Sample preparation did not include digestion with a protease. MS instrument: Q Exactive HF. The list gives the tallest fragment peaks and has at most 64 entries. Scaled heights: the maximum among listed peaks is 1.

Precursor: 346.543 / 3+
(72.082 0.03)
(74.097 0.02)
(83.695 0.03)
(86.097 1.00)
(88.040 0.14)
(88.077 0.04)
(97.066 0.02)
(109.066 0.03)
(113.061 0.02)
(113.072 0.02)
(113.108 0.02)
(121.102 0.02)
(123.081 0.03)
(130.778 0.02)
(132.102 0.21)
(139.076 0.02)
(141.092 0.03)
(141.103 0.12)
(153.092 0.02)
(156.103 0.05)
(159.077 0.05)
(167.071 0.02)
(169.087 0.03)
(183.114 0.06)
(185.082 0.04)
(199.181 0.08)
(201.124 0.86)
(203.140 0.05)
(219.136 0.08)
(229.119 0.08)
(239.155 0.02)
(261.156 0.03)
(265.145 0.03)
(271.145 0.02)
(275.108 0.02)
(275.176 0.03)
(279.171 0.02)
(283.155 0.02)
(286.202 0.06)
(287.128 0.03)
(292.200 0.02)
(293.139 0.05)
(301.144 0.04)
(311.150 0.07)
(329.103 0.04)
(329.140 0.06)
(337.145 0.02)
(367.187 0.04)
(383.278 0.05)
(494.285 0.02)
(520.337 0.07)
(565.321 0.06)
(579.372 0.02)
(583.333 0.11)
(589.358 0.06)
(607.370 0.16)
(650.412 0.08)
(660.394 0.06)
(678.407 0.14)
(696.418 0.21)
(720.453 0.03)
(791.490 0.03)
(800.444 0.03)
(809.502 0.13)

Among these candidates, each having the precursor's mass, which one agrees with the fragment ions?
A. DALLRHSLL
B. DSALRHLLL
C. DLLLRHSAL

C, sequence DLLLRHSAL. The number of matched b and y ions is 1 for A, 1 for B and 6 for C.

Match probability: 99%
Explained peaks: 132.102 (y1), 203.140 (y2), 583.333 (y5), 696.418 (y6), 809.502 (y7), 229.119 (b2), 565.321 (y5-H2O), 678.407 (y6-H2O), 791.490 (y7-H2O), 88.040 (a1), 201.124 (a2), 159.077 (int(SA)), 383.278 (int(LLR)), 494.285 (int(LRHS)), 520.337 (int(LLRH)), 86.097 (L/I immonium)